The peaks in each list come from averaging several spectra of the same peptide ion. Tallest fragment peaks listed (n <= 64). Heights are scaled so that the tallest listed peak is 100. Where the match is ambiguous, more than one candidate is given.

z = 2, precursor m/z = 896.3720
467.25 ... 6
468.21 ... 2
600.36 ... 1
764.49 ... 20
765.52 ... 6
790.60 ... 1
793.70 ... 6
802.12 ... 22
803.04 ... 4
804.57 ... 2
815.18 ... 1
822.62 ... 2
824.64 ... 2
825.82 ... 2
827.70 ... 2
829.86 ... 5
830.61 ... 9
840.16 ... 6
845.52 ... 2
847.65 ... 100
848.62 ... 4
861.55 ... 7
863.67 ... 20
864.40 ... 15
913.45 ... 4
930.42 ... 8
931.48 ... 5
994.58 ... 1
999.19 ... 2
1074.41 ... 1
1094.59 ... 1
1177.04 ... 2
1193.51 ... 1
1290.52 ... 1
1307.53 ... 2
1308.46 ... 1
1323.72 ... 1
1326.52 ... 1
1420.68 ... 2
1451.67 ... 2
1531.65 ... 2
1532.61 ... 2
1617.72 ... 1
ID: NKENNTC[+57.0215]S[+79.9663]PSIYER
Confidence in the match: 0.98
Molecular formula: C69H111N22O30PS | Theoretical neutral mass: 1790.7295 Da | Share of listed intensity explained: 57% | Backbone bonds with an ion: 4 of 13
Matched peaks: 467.25 = y3 | 764.49 = y6 | 765.52 = y6 13C | 830.61 = y13-H2O++ | 847.65 = p-H3PO4++ | 861.55 = b7 | 913.45 = y7-H2O | 930.42 = b8-H3PO4 | 1094.59 = y9-H3PO4 | 1451.67 = y12-H3PO4 | 1617.72 = b13

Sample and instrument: Source species: Plasmodium falciparum. Fragmentation | CID. Fragment tolerance: 0.5 m/z.